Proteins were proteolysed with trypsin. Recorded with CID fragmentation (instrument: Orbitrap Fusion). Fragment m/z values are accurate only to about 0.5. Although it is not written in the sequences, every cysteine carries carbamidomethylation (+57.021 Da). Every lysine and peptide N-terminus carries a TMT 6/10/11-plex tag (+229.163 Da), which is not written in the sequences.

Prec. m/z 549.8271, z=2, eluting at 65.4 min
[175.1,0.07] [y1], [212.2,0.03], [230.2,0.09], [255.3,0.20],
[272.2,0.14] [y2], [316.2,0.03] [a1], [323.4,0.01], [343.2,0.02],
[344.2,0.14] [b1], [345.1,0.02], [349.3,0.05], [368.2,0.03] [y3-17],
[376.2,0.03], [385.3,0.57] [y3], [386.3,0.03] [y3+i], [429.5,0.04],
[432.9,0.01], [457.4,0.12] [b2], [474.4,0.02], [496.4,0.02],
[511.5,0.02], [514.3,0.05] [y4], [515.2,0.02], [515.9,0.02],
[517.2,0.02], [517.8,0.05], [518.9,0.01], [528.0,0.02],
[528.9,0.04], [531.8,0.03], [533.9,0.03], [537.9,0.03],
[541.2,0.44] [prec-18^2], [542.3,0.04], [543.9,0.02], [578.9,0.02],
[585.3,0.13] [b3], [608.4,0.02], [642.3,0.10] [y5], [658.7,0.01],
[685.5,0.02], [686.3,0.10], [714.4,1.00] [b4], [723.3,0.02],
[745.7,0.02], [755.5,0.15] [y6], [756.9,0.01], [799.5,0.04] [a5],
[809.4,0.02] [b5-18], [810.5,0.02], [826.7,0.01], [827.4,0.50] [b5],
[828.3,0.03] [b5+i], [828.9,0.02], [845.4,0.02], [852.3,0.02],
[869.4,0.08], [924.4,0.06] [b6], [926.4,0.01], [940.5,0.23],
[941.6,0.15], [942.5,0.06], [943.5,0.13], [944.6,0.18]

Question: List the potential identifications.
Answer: NLQEIPR (99%)